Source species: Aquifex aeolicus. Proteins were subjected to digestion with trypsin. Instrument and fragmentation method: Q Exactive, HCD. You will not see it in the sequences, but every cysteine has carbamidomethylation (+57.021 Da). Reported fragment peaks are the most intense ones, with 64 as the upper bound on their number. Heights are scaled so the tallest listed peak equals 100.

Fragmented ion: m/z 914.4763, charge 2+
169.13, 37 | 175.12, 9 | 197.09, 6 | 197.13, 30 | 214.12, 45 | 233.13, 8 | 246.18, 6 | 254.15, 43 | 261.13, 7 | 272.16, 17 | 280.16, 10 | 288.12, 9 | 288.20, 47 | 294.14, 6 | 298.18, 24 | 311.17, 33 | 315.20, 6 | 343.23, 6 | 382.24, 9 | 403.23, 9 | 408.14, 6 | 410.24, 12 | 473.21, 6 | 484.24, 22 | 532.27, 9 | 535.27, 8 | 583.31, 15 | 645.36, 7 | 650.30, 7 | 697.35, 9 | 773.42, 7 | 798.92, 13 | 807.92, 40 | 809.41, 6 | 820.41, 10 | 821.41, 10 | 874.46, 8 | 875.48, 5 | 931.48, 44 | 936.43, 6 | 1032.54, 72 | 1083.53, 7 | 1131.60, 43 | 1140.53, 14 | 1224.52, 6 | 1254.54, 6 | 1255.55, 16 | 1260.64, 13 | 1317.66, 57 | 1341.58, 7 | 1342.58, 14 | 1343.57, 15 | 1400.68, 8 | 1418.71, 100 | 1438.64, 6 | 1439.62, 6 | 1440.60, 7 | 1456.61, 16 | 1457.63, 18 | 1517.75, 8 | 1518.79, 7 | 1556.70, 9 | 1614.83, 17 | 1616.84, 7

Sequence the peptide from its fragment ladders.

The uncharged mass of the precursor at m/z 914.4763 (2+) is 1826.938 Da.

y ladder from the C-terminus, baseline water + proton = 19.018:
y1 175.12: +156.10 = R
y2 288.20: +113.08 = L/I
y3 403.23: +115.03 = D
y4 532.27: +129.04 = E
y5 645.36: +113.09 = L/I
y7 874.46: +229.10 = a gap consistent with Q + T
y8 931.48: +57.02 = G
y9 1032.54: +101.06 = T
y10 1131.60: +99.06 = V
y11 1260.64: +129.04 = E
y12 1317.66: +57.02 = G
y13 1418.71: +101.05 = T
y15 1614.83: +196.12 = a gap consistent with P + V
Delta mass, final y ion to intact peptide (MH+): 213.12 = a gap consistent with G + R, or N + V

Reading the b ions from the N-terminus, with a proton (1.007) as the start:
b2 214.12: +213.11 = a gap consistent with G + R, or N + V
b3 311.17: +97.05 = P
b4 410.24: +99.07 = V
b? 697.35: +287.11 = a gap consistent with T + W

So far the sequence reads [213.11 Da]PVTGEVTG[229.10 Da]LEDLR, with masses in place of the unread parts. L = Leu or Ile.

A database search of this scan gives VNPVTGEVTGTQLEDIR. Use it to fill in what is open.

VN accounts for the 213.11 gap (calc. 213.111).
TQ accounts for the 229.10 gap (calc. 229.106).
Whole peptide: calculated 1826.937 Da, measured 1826.938.

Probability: 99%
Marked peaks: int. PV-28 169.13, y1 175.12, b2-17 197.09, int. PV 197.13, b2 214.12, int. PVT-18 280.16, int. TGE 288.12, y2 288.20, b3-17 294.14, int. PVT 298.18, b3 311.17, a4 382.24, y3 403.23, b4 410.24, int. PVTGE 484.24, y4 532.27, int. PVTGEV 583.31, y5 645.36, b7 697.35, y15-18^2 798.92, y15^2 807.92, y7 874.46, y8 931.48, y9 1032.54, y10 1131.60, y11 1260.64, y12 1317.66, y13 1418.71, y15 1614.83
Likely interfering peptide: GTLVNSDGFDGLDSETAK (2+), giving b3 272.16, y5 535.27, y6 650.30, y8 820.41, y12 1254.54, y13 1341.58